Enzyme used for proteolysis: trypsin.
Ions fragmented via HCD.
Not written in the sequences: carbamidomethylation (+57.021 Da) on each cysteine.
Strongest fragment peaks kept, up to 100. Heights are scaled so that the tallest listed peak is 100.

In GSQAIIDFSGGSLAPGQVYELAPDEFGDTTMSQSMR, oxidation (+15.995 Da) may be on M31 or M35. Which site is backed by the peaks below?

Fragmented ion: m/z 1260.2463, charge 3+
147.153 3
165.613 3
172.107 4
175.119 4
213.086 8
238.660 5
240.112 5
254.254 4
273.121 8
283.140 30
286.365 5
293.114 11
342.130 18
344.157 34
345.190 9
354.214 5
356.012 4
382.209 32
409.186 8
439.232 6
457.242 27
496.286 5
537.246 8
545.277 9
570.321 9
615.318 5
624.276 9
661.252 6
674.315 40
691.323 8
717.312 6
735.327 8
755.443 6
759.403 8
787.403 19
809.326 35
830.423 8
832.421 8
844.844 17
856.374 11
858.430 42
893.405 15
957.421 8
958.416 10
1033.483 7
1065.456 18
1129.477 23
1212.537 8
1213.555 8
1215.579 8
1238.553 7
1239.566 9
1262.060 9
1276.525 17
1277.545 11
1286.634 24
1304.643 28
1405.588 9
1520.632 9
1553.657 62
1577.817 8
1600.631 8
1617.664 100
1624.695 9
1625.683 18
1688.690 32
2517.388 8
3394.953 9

The fragment evidence, y3 at 409.186, y4 at 537.246 and y5 at 624.276, agrees with M35 but not with M31. The modified residue is M35: GSQAIIDFSGGSLAPGQVYELAPDEFGDTTMSQSM[Oxidation]R.

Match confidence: 0.99
Peak annotations: y1 175.119, internal-PD 213.086, b3 273.121, internal-PGQ 283.140, internal-YE 293.114, internal-PDE 342.130, b4 344.157, y3-CH4SO 345.190, internal-PGQV 382.209, y3 409.186, b5-H2O 439.232, b5 457.242, y4 537.246, b6 570.321, y5 624.276, internal-PDEFGD 661.252, internal-PGQVYE 674.315, y6-CH4SO 691.323, y14^2+ 809.326, b8 832.421, y15^2+ 844.844, y7 856.374, y8 957.421, y8 M+1 958.416, b11 1033.483, y10 1129.477, y11-CH4SO 1212.537, b13-H2O 1215.579, y11 1276.525, b14-H2O 1286.634, b14 1304.643, y12 1405.588, y14-CH4SO 1553.657, y14-NH3 1600.631, y14 1617.664, y15-CH4SO 1624.695, y15 1688.690